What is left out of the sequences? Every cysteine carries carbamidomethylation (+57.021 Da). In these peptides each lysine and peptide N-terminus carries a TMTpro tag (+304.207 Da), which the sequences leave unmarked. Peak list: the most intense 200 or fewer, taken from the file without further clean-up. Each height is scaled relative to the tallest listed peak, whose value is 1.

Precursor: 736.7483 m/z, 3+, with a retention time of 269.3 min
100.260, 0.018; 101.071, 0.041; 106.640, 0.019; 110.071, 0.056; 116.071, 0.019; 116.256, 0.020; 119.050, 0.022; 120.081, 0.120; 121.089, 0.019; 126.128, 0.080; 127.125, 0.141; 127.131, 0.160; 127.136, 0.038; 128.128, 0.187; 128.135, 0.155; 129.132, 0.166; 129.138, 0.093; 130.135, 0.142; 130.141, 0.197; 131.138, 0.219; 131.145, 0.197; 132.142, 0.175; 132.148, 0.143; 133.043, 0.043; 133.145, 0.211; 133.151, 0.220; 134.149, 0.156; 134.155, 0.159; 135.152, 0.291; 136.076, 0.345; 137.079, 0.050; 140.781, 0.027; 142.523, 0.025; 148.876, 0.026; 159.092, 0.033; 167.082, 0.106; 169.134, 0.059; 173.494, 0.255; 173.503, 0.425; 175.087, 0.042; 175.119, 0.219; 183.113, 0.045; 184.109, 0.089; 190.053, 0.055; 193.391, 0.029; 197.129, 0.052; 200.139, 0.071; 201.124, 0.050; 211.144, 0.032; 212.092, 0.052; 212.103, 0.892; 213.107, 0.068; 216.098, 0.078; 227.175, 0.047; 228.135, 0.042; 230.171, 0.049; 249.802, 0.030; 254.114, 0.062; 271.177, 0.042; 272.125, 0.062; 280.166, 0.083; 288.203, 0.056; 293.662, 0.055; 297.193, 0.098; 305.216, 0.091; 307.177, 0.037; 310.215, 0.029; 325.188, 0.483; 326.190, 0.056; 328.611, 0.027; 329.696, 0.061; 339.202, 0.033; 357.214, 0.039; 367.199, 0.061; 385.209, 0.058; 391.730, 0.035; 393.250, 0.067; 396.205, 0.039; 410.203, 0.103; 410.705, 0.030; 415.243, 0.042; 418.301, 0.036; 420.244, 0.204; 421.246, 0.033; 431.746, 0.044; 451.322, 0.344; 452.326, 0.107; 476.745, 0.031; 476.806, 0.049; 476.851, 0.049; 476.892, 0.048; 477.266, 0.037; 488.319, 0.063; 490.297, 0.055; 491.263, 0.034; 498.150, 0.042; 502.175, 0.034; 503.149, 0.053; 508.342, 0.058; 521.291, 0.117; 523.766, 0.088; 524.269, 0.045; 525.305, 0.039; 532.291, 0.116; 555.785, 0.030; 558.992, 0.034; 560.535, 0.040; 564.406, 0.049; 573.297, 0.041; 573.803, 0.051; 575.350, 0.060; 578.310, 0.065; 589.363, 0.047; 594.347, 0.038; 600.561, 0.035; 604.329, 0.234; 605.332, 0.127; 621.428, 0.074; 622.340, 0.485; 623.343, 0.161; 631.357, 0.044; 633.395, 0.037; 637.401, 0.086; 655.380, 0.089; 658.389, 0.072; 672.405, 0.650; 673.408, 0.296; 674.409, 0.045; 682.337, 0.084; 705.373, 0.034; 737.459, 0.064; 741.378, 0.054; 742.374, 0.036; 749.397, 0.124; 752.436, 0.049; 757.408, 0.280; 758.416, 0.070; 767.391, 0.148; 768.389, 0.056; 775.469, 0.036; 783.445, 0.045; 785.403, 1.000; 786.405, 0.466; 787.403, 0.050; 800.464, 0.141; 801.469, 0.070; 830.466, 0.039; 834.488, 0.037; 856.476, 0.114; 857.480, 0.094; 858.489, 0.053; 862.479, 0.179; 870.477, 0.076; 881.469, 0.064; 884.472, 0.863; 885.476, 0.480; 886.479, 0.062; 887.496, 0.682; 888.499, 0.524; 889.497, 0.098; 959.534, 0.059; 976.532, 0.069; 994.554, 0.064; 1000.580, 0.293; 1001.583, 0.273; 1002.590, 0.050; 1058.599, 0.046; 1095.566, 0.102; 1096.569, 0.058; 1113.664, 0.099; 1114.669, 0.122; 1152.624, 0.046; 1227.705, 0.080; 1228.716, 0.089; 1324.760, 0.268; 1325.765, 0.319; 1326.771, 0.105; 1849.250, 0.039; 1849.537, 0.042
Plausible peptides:
1) DTTYVPNLLSQPSSLIR (99%)
Modified residues: only the fixed ones
Formula: C92[13C]7H163N23[15N]2O31
Bond coverage: 15 of 16
From protein: Apoptosis-enhancing nuclease (Aen, Q9CZI9)
Species: Mus musculus
Neutral mass: 2207.223 Da
Explained peaks: 101.071 imm(Q), 126.128 reporter, 127.125 reporter, 127.131 reporter, 127.136 reporter, 128.128 reporter, 128.135 reporter, 129.132 reporter, 129.138 reporter, 130.135 reporter, 130.141 reporter, 131.138 reporter, 131.145 reporter, 132.142 reporter, 132.148 reporter, 133.145 reporter, 133.151 reporter, 134.149 reporter, 134.155 reporter, 135.152 reporter, 136.076 imm(Y), 137.079 imm(Y) 13C, 169.134 int(VP-CO), 175.119 y_1, 183.113 int(LS-H2O), 184.109 int(PN-CO), 197.129 int(VP), 200.139 int(NL-CO), 201.124 int(LS), 212.103 int(PN), 213.107 int(PN) 13C, 216.098 int(SQ), 227.175 int(LL), 228.135 int(NL), 254.114 int(PSS-H2O), 271.177 y_2-NH3, 272.125 int(PSS), 288.203 y_2, 305.216 cleaved tag, 325.188 int(PNL), 326.190 int(PNL) 13C, 385.209 int(PSSL), 391.730 y_7-H2O^2, 420.244 b_1, 421.246 b_1 13C, 488.319 y_4, 521.291 b_2, 525.305 int(PNLLS), 575.350 y_5, 594.347 a_3, 604.329 b_3-H2O, 605.332 b_3-H2O 13C, 622.340 b_3, 623.343 b_3 13C, 655.380 y_6-NH3, 672.405 y_6, 673.408 y_6 13C, 674.409 y_6 13C2, 757.408 a_4, 758.416 a_4 13C, 767.391 b_4-H2O, 768.389 b_4-H2O 13C, 783.445 y_7-NH3, 785.403 b_4, 786.405 b_4 13C, 787.403 b_4 13C2, 800.464 y_7, 801.469 y_7 13C, 856.476 a_5, 857.480 a_5 13C, 858.489 a_5 13C2, 870.477 y_8-NH3, 884.472 b_5, 885.476 b_5 13C, 886.479 b_5 13C2, 887.496 y_8, 888.499 y_8 13C, 889.497 y_8 13C2, 1000.580 y_9, 1001.583 y_9 13C, 1002.590 y_9 13C2, 1095.566 b_7, 1096.569 b_7 13C, 1113.664 y_10, 1114.669 y_10 13C, 1227.705 y_11, 1228.716 y_11 13C, 1324.760 y_12, 1325.765 y_12 13C, 1326.771 y_12 13C2

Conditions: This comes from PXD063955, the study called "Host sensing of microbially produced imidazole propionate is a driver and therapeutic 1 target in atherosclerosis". The specimen is from Mus musculus. The enzyme used for digestion was trypsin. Acquisition details: instrument Orbitrap Fusion, fragmentation HCD.